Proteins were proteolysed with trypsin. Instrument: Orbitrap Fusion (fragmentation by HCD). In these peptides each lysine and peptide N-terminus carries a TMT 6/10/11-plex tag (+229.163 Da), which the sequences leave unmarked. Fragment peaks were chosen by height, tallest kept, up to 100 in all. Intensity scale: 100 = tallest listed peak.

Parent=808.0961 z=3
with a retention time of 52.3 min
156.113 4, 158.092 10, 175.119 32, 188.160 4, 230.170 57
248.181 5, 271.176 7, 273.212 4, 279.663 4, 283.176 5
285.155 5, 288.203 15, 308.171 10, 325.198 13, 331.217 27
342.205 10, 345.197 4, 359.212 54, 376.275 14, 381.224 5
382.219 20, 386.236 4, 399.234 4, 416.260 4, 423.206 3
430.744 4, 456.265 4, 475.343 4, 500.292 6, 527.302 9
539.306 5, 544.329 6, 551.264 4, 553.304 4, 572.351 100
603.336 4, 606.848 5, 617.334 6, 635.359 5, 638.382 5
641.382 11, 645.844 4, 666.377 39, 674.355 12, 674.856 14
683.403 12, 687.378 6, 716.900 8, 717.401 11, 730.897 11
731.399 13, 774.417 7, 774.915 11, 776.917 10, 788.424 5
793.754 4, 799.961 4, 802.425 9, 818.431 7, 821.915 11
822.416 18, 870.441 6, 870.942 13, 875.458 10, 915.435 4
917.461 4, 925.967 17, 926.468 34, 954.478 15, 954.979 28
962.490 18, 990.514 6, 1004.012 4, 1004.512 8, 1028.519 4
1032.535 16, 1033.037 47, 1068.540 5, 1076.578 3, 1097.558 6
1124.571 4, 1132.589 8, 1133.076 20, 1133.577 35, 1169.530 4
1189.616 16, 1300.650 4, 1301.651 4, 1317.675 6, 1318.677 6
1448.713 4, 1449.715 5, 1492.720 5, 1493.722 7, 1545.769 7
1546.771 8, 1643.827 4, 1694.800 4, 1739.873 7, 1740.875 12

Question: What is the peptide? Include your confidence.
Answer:
1. EPARPPPMQGGLSSTDGVQLR 99%

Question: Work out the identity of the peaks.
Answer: 175.119 [y1], 288.203 [y2], 416.260 [y3], 572.351 [y5], 687.378 [y6], 788.424 [y7], 875.458 [y8], 962.490 [y9], 1132.589 [y11], 1189.616 [y12], 1317.675 [y13], 1448.713 [y14], 1545.769 [y15], 821.915 [y16^2], 1739.873 [y17], 870.441 [y17^2], 1032.535 [y20^2], 359.212 [b1], 456.265 [b2], 527.302 [b3], 683.403 [b4], 342.205 [b4^2], 553.304 [b8^2], 617.334 [b9^2], 645.844 [b10^2], 674.355 [b11^2], 730.897 [b12^2], 774.417 [b13^2], 925.967 [b16^2], 954.478 [b17^2], 1004.012 [b18^2], 158.092 [y1-17], 271.176 [y2-17], 399.234 [y3-17], 1300.650 [y13-17], 666.377 [b4-17], 382.219 [b5-17^2], 430.744 [b6-17^2], 917.461 [b16-17^2], 331.217 [a1], 802.425 [prec-17^3], 285.155 [int GVQ], 325.198 [int PAR], 423.206 [int PPPM], 551.264 [int PPPMQ], 230.170 [whole tag], 674.856 [b11^2 iso1], 731.399 [b12^2 iso1], 774.915 [b13^2 iso1], 822.416 [y16^2 iso1], 926.468 [b16^2 iso1], 954.979 [b17^2 iso1], 1004.512 [b18^2 iso1], 1301.651 [y13-17 iso1], 1318.677 [y13 iso1], 1449.715 [y14 iso1], 1546.771 [y15 iso1], 1740.875 [y17 iso1]

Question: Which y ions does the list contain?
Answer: y1, y2, y3, y5, y6, y7, y8, y9, y11, y12, y13, y14, y15, y16, y17 and y20.

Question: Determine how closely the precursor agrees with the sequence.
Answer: The deviation from the calculated m/z of 808.0952 is +1.1 ppm.

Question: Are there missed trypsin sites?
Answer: Count: 0.

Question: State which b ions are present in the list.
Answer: b1, b2, b3, b4, b8, b9, b10, b11, b12, b13, b16, b17 and b18.